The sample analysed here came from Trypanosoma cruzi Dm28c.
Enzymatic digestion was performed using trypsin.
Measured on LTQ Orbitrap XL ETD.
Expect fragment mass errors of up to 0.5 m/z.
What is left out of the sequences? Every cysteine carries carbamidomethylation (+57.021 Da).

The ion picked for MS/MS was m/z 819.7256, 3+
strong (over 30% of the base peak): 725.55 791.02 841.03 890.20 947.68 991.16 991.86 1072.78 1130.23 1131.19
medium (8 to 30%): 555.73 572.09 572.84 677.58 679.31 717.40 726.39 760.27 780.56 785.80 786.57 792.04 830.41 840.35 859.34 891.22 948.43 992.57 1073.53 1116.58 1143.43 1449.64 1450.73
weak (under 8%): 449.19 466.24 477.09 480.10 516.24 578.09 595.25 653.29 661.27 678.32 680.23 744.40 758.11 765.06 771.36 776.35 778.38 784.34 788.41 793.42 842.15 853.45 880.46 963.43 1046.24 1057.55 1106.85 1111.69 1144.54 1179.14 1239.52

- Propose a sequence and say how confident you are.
  TPDYSDVVMPLEFPRDEYGVK
Certainty: confident, 99%

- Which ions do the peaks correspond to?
  466.24: y4+
477.09: b4+
555.73: y9++
595.25: y5+
679.31: b6+
680.23: b6+ isotope
725.55: y12++
760.27: b7-H2O+
778.38: b7+
791.02: y13++
840.35: y14++
859.34: b8-H2O+
890.20: y15++
947.68: y16++
963.43: y8+
991.16: y17++
1072.78: y18++
1106.85: b19++
1130.23: y19++
1239.52: y10+
1449.64: y12+
1450.73: y12+ isotope

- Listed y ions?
  y4, y5, y8, y9, y10, y12, y13, y14, y15, y16, y17, y18 and y19.

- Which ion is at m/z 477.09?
  Identity of m/z 477.09: b4+ - the first 4 residues (TPDY), charge 1+.

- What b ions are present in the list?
  b4, b6, b7 and b19.